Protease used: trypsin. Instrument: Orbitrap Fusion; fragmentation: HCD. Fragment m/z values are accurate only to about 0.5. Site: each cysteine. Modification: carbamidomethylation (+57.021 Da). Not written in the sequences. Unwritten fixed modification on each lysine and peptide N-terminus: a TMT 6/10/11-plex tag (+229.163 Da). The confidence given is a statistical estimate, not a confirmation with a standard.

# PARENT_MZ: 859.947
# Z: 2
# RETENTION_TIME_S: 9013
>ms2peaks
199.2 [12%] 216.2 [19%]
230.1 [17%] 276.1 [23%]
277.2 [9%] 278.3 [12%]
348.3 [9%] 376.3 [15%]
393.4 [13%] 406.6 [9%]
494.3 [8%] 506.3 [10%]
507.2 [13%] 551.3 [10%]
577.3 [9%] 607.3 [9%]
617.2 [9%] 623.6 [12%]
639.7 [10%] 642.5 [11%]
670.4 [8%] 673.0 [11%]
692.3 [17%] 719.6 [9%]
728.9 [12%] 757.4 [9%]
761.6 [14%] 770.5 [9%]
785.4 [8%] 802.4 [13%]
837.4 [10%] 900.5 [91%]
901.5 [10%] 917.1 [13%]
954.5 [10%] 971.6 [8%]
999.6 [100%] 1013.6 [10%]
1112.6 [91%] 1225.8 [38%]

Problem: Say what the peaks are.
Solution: y4 = 494.3; y5 +L = 607.3; b1 +Y = 393.4; b3 +NY = 670.4; b4 +D = 785.4; b5 +D = 900.5; b6 +V = 999.6; b7 +L = 1112.6; b8 +L = 1225.8; a3 = 642.5; a6 = 971.6; b5 iso1 = 901.5

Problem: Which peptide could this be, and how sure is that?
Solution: YNYDDVLLLSQF (0.99)

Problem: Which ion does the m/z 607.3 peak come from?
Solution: m/z 607.3 is labelled y5, which refers to the last 5 residues (LLSQF), charge 1+.

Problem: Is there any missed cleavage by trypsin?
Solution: The peptide contains none.

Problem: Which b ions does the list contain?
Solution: b1, b3, b4, b5, b6, b7 and b8.